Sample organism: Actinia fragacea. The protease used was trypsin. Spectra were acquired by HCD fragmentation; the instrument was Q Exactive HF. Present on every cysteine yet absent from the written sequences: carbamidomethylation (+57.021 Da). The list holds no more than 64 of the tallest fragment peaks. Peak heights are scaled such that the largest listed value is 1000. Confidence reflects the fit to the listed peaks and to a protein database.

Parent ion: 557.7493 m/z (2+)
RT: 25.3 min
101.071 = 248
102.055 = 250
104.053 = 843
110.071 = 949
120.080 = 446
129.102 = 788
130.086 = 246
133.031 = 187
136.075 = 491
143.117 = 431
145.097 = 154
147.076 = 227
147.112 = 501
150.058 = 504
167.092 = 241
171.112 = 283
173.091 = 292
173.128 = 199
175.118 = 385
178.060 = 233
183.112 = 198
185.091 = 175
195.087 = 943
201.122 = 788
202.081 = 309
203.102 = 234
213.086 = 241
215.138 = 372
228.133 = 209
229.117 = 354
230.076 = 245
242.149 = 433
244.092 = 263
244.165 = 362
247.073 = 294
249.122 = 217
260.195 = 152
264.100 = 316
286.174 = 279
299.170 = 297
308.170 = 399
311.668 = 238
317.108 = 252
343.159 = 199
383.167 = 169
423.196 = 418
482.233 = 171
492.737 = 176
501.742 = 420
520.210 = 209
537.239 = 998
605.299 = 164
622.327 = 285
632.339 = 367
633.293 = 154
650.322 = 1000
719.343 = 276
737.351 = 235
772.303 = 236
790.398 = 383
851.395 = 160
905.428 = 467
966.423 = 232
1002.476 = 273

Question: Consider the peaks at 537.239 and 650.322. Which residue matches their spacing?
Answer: The difference is 113.083, which corresponds to leucine or isoleucine (L/I), residue mass 113.084.

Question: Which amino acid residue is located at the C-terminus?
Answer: Methionine, M.

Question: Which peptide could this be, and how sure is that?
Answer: GHLDNISNNM
Confidence in the match: 99%

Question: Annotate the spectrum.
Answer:
- 150.058: y1
- 264.100: y2
- 195.087: b2
- 308.170: b3
- 423.196: b4
- 537.239: b5
- 650.322: b6
- 737.351: b7
- 851.395: b8
- 247.073: y2-NH3
- 520.210: b5-NH3
- 633.293: b6-NH3
- 719.343: b7-H2O
- 167.092: a2
- 622.327: a6
- 343.159: LDN internal
- 104.053: M immonium
- 110.071: H immonium

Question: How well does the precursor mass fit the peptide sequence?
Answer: Theory gives m/z 557.7509; the error is then -2.9 ppm.